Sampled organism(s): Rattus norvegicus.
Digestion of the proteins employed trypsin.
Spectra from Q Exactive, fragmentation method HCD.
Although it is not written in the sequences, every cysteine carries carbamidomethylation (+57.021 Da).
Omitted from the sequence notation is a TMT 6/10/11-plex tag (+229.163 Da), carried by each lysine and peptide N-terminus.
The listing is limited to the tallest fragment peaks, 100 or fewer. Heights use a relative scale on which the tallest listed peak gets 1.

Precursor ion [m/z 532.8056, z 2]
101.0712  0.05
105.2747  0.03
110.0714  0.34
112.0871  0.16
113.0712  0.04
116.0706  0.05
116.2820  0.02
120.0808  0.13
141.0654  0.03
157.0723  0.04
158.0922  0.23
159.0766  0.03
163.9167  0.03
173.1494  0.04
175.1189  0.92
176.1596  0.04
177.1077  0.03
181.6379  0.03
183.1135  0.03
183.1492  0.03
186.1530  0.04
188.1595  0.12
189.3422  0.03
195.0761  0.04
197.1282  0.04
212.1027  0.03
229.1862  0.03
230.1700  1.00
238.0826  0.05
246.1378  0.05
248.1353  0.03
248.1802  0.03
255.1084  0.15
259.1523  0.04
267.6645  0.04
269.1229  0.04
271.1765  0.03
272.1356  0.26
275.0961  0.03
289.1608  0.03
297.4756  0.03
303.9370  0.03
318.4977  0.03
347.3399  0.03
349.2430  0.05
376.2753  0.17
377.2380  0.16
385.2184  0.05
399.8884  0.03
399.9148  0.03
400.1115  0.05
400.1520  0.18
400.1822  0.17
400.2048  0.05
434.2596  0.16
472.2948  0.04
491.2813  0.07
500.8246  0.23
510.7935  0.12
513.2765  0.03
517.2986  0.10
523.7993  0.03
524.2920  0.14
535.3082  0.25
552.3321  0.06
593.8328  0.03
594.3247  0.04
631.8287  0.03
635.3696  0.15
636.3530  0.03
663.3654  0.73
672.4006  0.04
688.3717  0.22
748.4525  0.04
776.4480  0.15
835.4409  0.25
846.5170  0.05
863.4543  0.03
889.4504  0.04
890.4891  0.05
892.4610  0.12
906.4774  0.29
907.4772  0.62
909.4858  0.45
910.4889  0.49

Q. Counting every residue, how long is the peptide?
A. The peptide has 7 residues.

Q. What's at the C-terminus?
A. Arginine, R.

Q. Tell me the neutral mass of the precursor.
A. 1063.597 Da; that is (m/z − 1.00728) times 2.

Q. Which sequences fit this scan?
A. FGTQINR [98%]

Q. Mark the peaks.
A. 175.1189: y1, 289.1608: y2, 688.3717: y6, 377.2380: b1, 434.2596: b2, 535.3082: b3, 663.3654: b4, 776.4480: b5, 890.4891: b6, 158.0922: y1-NH3, 272.1356: y2-NH3, 385.2184: y3-NH3, 513.2765: y4-NH3, 517.2986: b3-H2O, 349.2430: a1, 635.3696: a4, 748.4525: a5, 523.7993: precursor-H2O^2, 524.2920: precursor-NH3^2, 101.0712: immonium Q, 112.0871: immonium R-NH3, 120.0808: immonium F, 230.1700: intact tag

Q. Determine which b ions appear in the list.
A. b1, b2, b3, b4, b5 and b6.